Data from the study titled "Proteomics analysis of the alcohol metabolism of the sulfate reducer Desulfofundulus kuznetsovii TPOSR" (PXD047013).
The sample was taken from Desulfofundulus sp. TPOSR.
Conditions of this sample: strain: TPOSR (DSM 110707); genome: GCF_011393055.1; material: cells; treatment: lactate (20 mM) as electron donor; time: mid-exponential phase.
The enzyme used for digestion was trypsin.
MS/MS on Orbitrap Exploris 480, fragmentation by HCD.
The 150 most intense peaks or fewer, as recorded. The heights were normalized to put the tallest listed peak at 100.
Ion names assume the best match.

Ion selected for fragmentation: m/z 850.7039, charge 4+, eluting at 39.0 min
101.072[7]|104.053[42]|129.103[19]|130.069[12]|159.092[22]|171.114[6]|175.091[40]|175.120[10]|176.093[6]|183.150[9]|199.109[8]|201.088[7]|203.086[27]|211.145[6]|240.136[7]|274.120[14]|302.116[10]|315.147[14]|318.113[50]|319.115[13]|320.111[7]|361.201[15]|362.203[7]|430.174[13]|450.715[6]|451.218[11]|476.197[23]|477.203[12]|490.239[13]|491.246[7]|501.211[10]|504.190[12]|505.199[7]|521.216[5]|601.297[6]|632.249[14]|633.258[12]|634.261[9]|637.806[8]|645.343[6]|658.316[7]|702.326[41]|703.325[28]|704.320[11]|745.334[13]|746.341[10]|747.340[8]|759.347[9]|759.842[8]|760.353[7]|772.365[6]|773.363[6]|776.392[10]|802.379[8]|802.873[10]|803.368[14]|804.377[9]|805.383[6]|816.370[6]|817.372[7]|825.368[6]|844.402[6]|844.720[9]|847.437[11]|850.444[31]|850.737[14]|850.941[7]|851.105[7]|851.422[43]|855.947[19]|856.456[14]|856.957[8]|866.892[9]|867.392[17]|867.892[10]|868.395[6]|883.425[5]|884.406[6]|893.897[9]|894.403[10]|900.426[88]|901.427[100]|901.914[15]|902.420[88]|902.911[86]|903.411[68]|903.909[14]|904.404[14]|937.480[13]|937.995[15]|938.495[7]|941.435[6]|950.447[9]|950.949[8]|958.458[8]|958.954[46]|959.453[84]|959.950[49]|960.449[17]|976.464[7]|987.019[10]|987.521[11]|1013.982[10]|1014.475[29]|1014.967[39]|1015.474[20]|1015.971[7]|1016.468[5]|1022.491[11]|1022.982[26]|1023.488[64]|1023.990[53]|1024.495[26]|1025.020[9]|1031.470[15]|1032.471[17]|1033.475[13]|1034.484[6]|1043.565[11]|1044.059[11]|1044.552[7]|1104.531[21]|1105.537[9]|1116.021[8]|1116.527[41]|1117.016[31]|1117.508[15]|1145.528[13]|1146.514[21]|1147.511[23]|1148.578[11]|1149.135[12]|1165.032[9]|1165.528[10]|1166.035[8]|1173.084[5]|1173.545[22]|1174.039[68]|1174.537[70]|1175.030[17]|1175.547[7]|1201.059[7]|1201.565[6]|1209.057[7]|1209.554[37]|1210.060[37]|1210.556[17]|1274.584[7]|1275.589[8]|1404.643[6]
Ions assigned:
175.12,y1
855.95,y15²⁺
937.48,y16²⁺
987.02,y17²⁺
1043.57,y18²⁺
645.34,b5
776.39,b6
847.44,b7
976.46,b8
1104.53,b9
601.30,b10²⁺
759.35,b6-NH3
958.46,b8-H2O
959.45,b8-NH3
101.07,immonium Q
104.05,immonium M
760.35,b6-NH3 M+1
856.46,y15²⁺ M+1
856.96,y15²⁺ M+2
960.45,b8-NH3 M+1
987.52,y17²⁺ M+1
1044.06,y18²⁺ M+1
1044.55,y18²⁺ M+2
1105.54,b9 M+1
Best match: RFNINMAEQPILVYPTLHYQNGGILINDR [0.90]
Chemical formula: C153H239N43O43S; Calculated monoisotopic mass: 3398.7558 Da; Precursor mass error: +9.0 ppm; Share of listed intensity explained: 13%; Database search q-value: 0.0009; Precursor neutral mass: 3398.786 Da; Order taken from the database: R1-N5, P15-D28